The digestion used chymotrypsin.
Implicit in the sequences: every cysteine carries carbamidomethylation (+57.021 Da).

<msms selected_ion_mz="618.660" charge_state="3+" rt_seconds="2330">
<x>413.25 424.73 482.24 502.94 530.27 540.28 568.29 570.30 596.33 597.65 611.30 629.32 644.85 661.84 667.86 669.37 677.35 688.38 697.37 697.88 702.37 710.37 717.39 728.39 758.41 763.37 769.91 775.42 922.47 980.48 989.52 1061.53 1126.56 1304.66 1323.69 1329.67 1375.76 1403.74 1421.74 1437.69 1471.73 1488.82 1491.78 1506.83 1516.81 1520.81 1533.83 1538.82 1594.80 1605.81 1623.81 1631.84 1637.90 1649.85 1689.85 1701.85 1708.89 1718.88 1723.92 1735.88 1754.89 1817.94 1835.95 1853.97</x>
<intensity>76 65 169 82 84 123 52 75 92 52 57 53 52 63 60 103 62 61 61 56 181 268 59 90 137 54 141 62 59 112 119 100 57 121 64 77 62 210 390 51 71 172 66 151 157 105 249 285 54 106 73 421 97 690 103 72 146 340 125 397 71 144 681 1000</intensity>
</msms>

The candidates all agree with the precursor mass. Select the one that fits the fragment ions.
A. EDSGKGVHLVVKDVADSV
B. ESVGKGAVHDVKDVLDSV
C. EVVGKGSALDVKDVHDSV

B

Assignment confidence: firm
Marked peaks: {"y7": 775.42, "y9": 989.52, "y10": 1126.56, "y13 2+": 677.35, "y15": 1538.82, "y15 2+": 769.91, "y16": 1637.90, "b7": 629.32, "b8": 728.39, "b10": 980.48, "b11 2+": 540.28, "b13 2+": 661.84, "b14": 1421.74, "b16": 1649.85, "y15-H2O": 1520.81, "b11-H2O": 1061.53, "b13-H2O": 1304.66, "b14-H2O": 1403.74, "b14-H2O 2+": 702.37, "b15-H2O": 1516.81, "b16-H2O": 1631.84, "b17-H2O": 1718.88, "precursor": 1853.97}